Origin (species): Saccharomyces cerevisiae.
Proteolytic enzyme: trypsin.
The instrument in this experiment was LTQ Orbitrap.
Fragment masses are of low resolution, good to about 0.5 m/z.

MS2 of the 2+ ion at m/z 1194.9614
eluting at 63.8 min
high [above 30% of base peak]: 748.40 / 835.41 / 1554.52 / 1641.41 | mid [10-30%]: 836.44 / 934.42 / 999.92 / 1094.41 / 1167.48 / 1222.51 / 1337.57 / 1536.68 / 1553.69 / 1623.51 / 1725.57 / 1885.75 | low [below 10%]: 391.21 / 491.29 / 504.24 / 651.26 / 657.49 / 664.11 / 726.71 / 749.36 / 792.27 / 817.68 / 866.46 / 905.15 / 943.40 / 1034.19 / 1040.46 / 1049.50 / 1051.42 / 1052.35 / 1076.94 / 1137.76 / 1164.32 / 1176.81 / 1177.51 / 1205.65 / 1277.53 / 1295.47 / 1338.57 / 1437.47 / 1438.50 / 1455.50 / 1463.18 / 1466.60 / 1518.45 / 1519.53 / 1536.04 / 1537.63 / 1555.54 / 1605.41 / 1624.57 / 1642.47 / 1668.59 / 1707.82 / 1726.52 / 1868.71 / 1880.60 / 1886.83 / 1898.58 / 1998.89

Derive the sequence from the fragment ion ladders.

The precursor m/z of 1194.9614 at charge 2+ translates to a neutral mass of 2387.908 Da.

y series, read from the C-terminus, starting from water plus a proton (19.018):
y 491.29: +472.27 = an unread stretch
y 651.26: +159.97 = C(+57.02)
y 748.40: +97.14 = P
y 835.41: +87.01 = S
y 934.42: +99.01 = V
y 1094.41: +159.99 = C(+57.02)
y 1222.51: +128.10 = K/Q
y 1337.57: +115.06 = D
y 1466.60: +129.03 = E
y 1553.69: +87.09 = S
y 1668.59: +114.90 = D
y 1725.57: +56.98 = G
y 1885.75: +160.18 = C(+57.02)
y 1998.89: +113.14 = L/I
Mass difference, last y ion to MH+: 390.03 = an unread stretch

b ladder, starting at 1.007 for a proton, read from the N-terminus:
b 391.21: +390.20 = an unread stretch
b 504.24: +113.03 = L/I
b 1052.35: +548.11 = an unread stretch
b 1167.48: +115.13 = D
b 1295.47: +127.99 = K/Q
b 1455.50: +160.03 = C(+57.02)
b 1554.52: +99.02 = V
b 1898.58: +344.06 = an unread stretch
MH+ minus water minus the last b ion: 472.32 = an unread stretch

What the steps support is <390.20>LC[+57.0215]GDSED(K/Q)C[+57.0215]VSPC[+57.0215]<472.27>; they leave the rest open. L = Leu or Ile.

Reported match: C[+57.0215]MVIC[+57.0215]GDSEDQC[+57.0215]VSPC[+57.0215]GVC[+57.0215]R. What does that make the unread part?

C[+57.0215]MV accounts for the 390.20 gap (calc. 390.140).
GVC[+57.0215]R accounts for the 472.27 gap (calc. 472.222).
Calculated mass 2387.910 Da; observed 2387.908 Da.

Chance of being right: 99%
Peak annotations:
m/z 391.21: b3
m/z 491.29: y4
m/z 504.24: b4
m/z 651.26: y5
m/z 748.40: y6
m/z 749.36: y6 isotope
m/z 835.41: y7
m/z 934.42: y8
m/z 943.40: y16 2+
m/z 999.92: y17 2+
m/z 1049.50: y18 2+
m/z 1052.35: b9
m/z 1094.41: y9
m/z 1167.48: b10
m/z 1205.65: y10-NH3
m/z 1222.51: y10
m/z 1277.53: b11-H2O
m/z 1295.47: b11
m/z 1337.57: y11
m/z 1338.57: y11 isotope
m/z 1437.47: b12-H2O
m/z 1438.50: b12-NH3
m/z 1455.50: b12
m/z 1466.60: y12
m/z 1536.68: b13-H2O or y13-NH3
m/z 1553.69: y13
m/z 1554.52: b13
m/z 1555.54: b13 isotope
m/z 1623.51: b14-H2O
m/z 1668.59: y14
m/z 1725.57: y15
m/z 1726.52: y15 isotope
m/z 1868.71: y16-NH3
m/z 1885.75: y16
m/z 1886.83: y16 isotope
m/z 1898.58: b16
m/z 1998.89: y17